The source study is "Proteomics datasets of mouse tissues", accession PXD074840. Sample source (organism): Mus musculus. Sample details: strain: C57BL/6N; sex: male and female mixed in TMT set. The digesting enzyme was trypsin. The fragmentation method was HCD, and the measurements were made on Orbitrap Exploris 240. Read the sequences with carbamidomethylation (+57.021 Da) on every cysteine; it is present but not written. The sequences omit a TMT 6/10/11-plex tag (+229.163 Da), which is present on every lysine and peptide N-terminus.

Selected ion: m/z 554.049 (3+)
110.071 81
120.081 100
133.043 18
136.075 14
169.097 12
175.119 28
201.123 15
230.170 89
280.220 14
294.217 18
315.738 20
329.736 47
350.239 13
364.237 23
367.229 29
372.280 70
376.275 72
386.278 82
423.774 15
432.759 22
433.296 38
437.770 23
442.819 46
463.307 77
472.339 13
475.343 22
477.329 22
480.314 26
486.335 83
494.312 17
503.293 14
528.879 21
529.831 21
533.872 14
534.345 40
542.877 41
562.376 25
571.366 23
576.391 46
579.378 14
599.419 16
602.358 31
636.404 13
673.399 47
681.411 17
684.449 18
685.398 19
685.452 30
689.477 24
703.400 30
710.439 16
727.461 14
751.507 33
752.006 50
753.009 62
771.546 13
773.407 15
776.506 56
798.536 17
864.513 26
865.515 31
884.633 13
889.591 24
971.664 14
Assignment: KAIISLLSK
Confidence in the match: 0.99
Modifications: only the fixed ones; Molecular formula: C69[13C]12H145N14[15N]3O18; Share of listed intensity explained: 39%; Bonds covered: 8 of 8; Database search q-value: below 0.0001; Protein match: Solute carrier family 12 member 3 (Slc12a3, P59158); Taxon: Mus musculus
Assigned peaks:
- 230.17: intact tag
- 486.34: b5++
- 386.28: b3++
- 463.31: y2+
- 376.28: y1+
- 776.51: y5+
- 329.74: b2++
- 442.82: b4++
- 576.39: y3+
- 542.88: b6++
- 689.48: y4+
- 889.59: y6+
- 477.33: b5-H2O++
- 294.22: b1++
- 599.42: b7++
- 971.66: b5+
- 533.87: b6-H2O++
- 771.55: b3+
- 884.63: b4+